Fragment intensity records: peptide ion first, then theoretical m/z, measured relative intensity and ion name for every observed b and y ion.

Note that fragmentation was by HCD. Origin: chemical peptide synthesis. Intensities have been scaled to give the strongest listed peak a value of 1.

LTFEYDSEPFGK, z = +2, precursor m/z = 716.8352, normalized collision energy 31
```text
147.113   1.000 y1
204.134   0.130 y2
215.139   0.428 b2
351.203   0.014 y3
362.207   0.027 b3
448.255   0.730 y4
491.250   0.123 b4
536.235   0.012 y9^2+
664.330   0.436 y6
769.340   0.018 b6
779.357   0.250 y7
942.420   0.452 y8
1071.463   0.207 y9
1082.468   0.055 b9
1218.531   0.194 y10
1229.536   0.030 b10
1319.579   0.058 y11
```

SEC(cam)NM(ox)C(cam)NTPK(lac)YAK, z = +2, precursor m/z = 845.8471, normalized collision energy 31
```text
147.113   0.392 y1
217.082   0.225 b2
218.150   0.457 y2
381.213   0.531 y3
581.329   0.084 y4
638.191   0.011 b5
657.794   0.020 y10^2+
678.382   1.000 y5
779.430   0.265 y6
802.331   0.008 y12^2+
893.473   0.177 y7
912.264   0.037 b7
```

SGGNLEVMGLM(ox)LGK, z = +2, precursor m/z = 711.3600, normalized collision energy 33
```text
145.061   0.256 b2
147.113   0.560 y1
202.082   0.199 b3
204.134   0.463 y2
316.125   0.620 b4
317.218   0.645 y3
429.209   0.339 b5
464.254   0.343 y4
558.252   0.132 b6
577.338   0.119 y5
634.359   0.574 y6
657.320   0.072 b7
765.400   1.000 y7
864.468   0.875 y8
958.466   0.058 b10
993.511   0.811 y9
1106.595   0.262 y10
1220.638   0.055 y11
```

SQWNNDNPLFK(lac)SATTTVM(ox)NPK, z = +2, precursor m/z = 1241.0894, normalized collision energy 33
```text
147.113   0.170 y1
216.098   0.829 b2
244.166   0.627 y2
358.208   0.527 y3
402.177   0.225 b3
505.244   0.606 y4
604.312   0.203 y5
705.360   0.353 y6
806.408   0.420 y7
811.927   0.257 y14^2+
907.455   0.224 y8
978.492   0.354 y9
1065.525   1.000 y10
1265.641   0.562 y11
1412.709   0.463 y12
1622.846   0.396 y14
```

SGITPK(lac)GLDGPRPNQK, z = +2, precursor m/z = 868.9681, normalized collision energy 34
```text
147.113   0.117 y1
258.145   0.264 b3
359.193   0.297 b4
486.267   0.101 y4
689.875   0.676 y12^2+
740.399   0.333 y13^2+
796.442   0.948 y7
911.469   0.175 y8
1081.575   0.368 y10
1281.691   0.156 y11
1378.744   1.000 y12
1479.791   0.151 y13
```

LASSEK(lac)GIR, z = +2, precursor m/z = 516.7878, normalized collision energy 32
```text
175.119   0.749 y1
185.128   0.612 b2
273.174   0.110 y4^2+
288.203   0.130 y2
337.695   0.027 y5^2+
345.224   0.210 y3
359.193   0.006 b4
381.211   0.074 y6^2+
488.235   0.291 b5
545.341   0.240 y4
674.383   0.105 y5
688.351   0.004 b6
761.415   0.244 y6
848.447   1.000 y7
919.484   0.380 y8
```

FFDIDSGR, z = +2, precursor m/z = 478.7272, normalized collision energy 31
```text
175.119   0.267 y1
232.140   0.033 y2
295.144   0.103 b2
319.172   0.407 y3
331.659   0.008 y6^2+
405.193   0.031 y7^2+
410.171   0.142 b3
434.199   0.276 y4
547.283   0.347 y5
662.310   1.000 y6
809.379   0.284 y7
```

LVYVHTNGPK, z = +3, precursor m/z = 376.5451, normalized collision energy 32
```text
147.113   0.099 y1
213.160   0.025 b2
244.166   0.028 y2
301.187   0.012 y3
327.172   0.122 y6^2+
376.223   1.000 b3
414.224   0.001 b7^2+
415.230   0.008 y4
458.238   0.115 y8^2+
507.772   0.021 y9^2+
516.278   0.041 y5
612.350   0.004 b5
653.337   0.116 y6
752.405   0.037 y7
915.468   0.006 y8
```

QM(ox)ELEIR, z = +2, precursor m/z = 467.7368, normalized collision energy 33
```text
175.119   0.838 y1
288.203   0.201 y2
530.330   0.459 y4
659.372   1.000 y5
```